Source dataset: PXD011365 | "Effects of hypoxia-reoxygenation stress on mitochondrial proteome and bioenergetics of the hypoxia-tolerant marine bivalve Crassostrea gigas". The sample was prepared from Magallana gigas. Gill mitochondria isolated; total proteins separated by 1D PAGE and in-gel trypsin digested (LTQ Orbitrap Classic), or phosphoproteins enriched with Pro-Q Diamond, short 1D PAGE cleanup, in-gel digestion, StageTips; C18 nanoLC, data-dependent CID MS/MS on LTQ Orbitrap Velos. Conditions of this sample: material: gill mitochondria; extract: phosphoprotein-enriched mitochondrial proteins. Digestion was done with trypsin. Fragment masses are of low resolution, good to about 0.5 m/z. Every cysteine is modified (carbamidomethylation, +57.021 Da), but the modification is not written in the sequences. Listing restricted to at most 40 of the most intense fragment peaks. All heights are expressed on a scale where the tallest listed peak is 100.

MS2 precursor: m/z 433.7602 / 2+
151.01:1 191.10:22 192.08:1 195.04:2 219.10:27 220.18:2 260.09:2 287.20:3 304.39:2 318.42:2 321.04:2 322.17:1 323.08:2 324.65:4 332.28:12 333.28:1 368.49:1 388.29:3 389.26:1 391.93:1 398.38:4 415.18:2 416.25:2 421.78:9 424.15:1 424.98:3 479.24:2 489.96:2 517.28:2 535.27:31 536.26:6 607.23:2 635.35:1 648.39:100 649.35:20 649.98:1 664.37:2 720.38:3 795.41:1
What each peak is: 260.09 = y(2) +LK; 388.29 = y(3) +Q; 535.27 = y(4) +F; 648.39 = y(5) +L; 324.65 = y(5)++; 398.38 = y(6)++ +F; 219.10 = b(2) +AF; 332.28 = b(3) +L; 720.38 = b(6) +FQL; 191.10 = a(2); 424.98 = prec-H2O++; 389.26 = y(3) M+1; 536.26 = y(4) M+1; 649.35 = y(5) M+1
Possible identities:
#1 AFLFQLK - 99%
Modified residues: none
Calculated monoisotopic mass: 865.5062 Da
Precursor mass error: -0.4 ppm
Bond coverage: 6 of 6
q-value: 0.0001
Observed mass: 865.506 Da
Stretches of unproven order: none